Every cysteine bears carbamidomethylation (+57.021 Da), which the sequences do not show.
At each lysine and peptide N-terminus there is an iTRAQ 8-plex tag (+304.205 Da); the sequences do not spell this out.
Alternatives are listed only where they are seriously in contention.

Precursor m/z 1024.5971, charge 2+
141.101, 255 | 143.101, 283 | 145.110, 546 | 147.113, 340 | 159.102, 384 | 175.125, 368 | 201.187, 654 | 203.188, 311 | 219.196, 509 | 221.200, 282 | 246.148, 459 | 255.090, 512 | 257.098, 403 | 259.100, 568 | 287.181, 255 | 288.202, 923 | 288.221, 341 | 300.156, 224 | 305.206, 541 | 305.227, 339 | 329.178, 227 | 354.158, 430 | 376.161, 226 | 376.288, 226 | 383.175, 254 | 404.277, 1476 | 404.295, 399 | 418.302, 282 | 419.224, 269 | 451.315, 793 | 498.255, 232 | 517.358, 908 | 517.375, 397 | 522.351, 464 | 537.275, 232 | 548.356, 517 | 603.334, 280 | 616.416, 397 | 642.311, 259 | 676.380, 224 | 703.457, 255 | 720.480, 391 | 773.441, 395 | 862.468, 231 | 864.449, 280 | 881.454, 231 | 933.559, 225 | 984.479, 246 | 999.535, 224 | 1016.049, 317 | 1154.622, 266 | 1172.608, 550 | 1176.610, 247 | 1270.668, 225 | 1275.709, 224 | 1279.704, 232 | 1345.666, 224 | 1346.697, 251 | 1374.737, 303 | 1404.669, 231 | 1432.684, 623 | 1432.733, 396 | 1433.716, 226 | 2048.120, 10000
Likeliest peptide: VLVSTEENVVASLDLR, 99%
Chemical formula: C82[13C]7H154N23[15N]O30
From protein: ER membrane protein complex subunit 1 (Ahy_A10g048168, A0A445B4I2)
Position in protein: 55-70
Order not fixed by the main ion series: T5-E6, E7-N8, S12-D14, L15-R16
What each peak is: y2 at 288.202, y5 at 603.334, y7 at 773.441, y12 at 1345.666, y13 at 1432.733, b1 at 404.277, b2 at 517.358, b3 at 616.416, b4 at 703.457, b6 at 933.559, b8 at 1176.610, b9 at 1275.709, b10 at 1374.737, a1 at 376.288, prec-17^2 at 1016.049, prec at 2048.120

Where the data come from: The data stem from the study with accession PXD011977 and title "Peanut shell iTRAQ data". Source species: Arachis hypogaea. The sample: run type: fraction series; material: shell; extract: high-pH reversed-phase peptide fraction; itraq channels: mixed treatment conditions. Proteins were proteolysed with trypsin. Spectra from TripleTOF 5600.